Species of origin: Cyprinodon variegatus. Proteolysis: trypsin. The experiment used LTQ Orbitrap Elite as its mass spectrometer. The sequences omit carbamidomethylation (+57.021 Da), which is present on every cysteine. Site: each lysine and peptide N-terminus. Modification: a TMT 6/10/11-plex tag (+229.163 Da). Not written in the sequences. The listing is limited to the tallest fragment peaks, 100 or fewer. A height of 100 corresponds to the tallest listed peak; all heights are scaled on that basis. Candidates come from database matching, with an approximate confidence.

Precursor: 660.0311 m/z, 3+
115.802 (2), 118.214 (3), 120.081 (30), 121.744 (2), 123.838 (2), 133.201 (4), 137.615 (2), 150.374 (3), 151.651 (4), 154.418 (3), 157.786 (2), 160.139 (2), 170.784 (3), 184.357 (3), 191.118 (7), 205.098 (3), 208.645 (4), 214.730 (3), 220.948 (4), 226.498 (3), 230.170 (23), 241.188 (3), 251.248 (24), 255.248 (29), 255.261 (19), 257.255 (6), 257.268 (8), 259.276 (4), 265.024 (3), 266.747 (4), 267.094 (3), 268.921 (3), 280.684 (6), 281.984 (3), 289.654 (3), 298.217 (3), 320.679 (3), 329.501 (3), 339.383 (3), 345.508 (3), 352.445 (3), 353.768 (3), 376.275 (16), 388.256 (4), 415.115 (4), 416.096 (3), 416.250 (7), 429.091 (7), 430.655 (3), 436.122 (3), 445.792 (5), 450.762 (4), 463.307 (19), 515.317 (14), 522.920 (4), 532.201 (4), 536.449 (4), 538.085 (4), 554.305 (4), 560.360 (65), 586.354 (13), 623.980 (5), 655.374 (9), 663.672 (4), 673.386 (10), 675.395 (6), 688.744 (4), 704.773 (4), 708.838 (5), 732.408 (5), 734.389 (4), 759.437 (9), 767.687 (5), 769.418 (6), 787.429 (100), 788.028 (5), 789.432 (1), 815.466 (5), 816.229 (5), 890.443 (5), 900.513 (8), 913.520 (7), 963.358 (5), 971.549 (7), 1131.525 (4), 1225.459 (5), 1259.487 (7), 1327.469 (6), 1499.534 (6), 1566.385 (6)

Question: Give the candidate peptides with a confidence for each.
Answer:
#1 WVASNIAAFGGDPSK 0.99

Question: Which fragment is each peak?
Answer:
- imm. F, 120.081
- FG internal, 205.098
- cleaved tag, 230.170
- y_3++, 280.684
- y_1, 376.275
- a_1, 388.256
- b_1, 416.250
- y_2, 463.307
- b_2, 515.317
- y_3, 560.360
- b_3, 586.354
- b_4-H2O, 655.374
- b_4, 673.386
- y_5, 732.408
- a_5, 759.437
- b_5-H2O, 769.418
- b_5, 787.429
- y_6, 789.432
- b_6, 900.513
- b_7, 971.549

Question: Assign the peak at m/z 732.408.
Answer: m/z 732.408 is assigned as y_5, that is, the last 5 residues (GDPSK), charge 1+.

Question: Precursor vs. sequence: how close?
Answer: The calculated value is m/z 660.0315, and the resulting error is -0.5 ppm.